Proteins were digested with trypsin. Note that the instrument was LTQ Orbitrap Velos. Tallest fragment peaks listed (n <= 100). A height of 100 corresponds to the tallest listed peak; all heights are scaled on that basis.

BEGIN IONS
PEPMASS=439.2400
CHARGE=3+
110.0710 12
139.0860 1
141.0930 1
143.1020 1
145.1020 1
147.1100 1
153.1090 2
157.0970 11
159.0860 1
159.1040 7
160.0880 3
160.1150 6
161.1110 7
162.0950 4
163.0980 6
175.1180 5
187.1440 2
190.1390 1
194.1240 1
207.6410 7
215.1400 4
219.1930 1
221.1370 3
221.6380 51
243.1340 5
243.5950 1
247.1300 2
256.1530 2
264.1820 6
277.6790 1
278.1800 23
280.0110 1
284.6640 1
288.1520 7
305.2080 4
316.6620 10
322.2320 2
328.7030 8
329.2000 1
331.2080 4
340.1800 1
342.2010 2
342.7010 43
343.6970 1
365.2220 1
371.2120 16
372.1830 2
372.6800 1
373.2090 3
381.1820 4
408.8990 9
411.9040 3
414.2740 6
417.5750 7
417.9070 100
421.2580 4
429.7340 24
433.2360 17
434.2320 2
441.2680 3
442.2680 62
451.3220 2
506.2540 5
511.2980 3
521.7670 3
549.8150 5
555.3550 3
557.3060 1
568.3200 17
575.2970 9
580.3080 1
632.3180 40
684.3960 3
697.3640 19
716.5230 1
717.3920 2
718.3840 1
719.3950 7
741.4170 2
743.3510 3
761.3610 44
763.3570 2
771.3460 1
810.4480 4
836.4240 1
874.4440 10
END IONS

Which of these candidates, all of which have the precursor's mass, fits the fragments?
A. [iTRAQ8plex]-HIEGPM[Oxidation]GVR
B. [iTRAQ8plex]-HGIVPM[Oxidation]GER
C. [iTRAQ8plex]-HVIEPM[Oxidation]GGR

A

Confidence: 99%
Explained peaks:
110.0710,imm. H
157.0970,int GV
175.1180,y1
215.1400,int IE-CO
221.6380,b1^2
243.1340,int IE
256.1530,y5-CH4SO^2
278.1800,b2^2
284.6640,y6-CH4SO^2
288.1520,y5^2
316.6620,y6^2
331.2080,y3
342.7010,b3^2
371.2120,b4^2
372.1830,y7-H2O^2
381.1820,y7^2
414.2740,a1
417.9070,precursor-CH4SO^3
433.2360,precursor-H2O^3
442.2680,b1
511.2980,y5-CH4SO
521.7670,b7^2
555.3550,b2
568.3200,y6-CH4SO
575.2970,y5
632.3180,y6
684.3960,b3
697.3640,y7-CH4SO
741.4170,b4
743.3510,y7-H2O
761.3610,y7
810.4480,y8-CH4SO
874.4440,y8